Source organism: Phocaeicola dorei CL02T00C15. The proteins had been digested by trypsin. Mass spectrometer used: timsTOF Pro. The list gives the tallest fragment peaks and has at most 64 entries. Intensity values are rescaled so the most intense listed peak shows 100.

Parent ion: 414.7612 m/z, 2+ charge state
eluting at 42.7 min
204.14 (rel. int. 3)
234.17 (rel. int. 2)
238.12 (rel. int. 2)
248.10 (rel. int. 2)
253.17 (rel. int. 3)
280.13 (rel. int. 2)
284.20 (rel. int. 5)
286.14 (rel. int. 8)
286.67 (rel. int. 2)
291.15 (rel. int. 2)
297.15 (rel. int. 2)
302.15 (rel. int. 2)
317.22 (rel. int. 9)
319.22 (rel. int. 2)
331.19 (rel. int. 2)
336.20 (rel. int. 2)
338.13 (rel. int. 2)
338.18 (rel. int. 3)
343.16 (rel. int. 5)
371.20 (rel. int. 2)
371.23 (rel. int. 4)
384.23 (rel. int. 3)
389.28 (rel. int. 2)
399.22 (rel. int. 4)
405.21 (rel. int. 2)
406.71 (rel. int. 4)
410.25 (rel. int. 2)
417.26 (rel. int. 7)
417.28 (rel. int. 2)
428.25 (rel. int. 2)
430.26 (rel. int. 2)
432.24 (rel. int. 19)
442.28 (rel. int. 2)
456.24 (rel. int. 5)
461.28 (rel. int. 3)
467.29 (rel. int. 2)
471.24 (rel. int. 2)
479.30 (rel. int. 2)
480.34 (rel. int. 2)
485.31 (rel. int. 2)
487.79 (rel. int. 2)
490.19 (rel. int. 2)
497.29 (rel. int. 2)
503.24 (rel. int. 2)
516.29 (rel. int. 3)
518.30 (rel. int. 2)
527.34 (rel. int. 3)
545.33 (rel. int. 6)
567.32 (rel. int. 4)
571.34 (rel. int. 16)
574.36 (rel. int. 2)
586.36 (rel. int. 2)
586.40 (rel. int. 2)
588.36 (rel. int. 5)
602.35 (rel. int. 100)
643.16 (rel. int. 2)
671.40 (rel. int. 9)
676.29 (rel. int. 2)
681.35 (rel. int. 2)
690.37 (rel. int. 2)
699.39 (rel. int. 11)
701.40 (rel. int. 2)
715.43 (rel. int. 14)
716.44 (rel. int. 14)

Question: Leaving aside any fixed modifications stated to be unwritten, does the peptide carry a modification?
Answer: No, there is none to report.

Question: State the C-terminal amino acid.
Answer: That is lysine (K).

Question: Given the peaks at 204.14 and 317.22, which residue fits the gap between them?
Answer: Spacing 113.08 -> leucine or isoleucine (L/I), residue mass 113.08.

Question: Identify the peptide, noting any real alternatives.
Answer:
1. LIGLDLGK [99%]

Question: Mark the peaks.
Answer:
y2 204.14
y3 317.22
y4 432.24
y5 545.33
y6 602.35
y7 715.43
b3 284.20
int. GLD 286.14
int. IGLD 399.22